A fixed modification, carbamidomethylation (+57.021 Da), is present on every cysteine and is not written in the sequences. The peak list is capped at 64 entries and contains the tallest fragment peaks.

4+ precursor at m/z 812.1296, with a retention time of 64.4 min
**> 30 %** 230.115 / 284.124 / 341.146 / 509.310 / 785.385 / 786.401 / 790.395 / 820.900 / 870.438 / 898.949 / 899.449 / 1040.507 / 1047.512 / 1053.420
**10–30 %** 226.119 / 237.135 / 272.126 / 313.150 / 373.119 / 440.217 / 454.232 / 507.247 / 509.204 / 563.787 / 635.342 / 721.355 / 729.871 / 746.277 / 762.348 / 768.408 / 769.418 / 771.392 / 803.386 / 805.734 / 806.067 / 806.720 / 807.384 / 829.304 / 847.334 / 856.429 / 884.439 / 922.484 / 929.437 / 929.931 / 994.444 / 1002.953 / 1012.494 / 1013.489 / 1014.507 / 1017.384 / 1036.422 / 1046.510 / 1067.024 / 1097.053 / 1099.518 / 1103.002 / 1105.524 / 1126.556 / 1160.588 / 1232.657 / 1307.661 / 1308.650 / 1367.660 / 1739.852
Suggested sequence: KYTELPHGAISEDQAVGPADIPCDSTGQTST [0.90]
Calculated mass: 3244.4830 Da; Precursor error: +1.9 ppm; Explained intensity: 41%; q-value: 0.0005; Source protein: dCTP pyrophosphatase 1 (DCTPP1, Q9H773); Location: 140-170; Organism: Homo sapiens; Observed mass: 3244.489 Da
Annotated peaks: int(GPA) at 226.119, int(PAD) at 284.124, int(GPAD) at 341.146, int(PCD) at 373.119, int(YTEL) at 507.247, b5 at 635.342, b13(2+) at 721.355, b14(2+) at 785.385, b15(2+) at 820.900, b16(2+) at 870.438, b17(2+) at 898.949, b17(2+)+i at 899.449, b20(2+) at 1040.507, y10 at 1053.420, b21(2+) at 1097.053, b16 at 1739.852

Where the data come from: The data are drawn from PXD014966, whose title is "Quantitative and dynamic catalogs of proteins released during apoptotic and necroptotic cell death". Sampled organism(s): Homo sapiens. For digestion, trypsin was used. Fragmentation by HCD.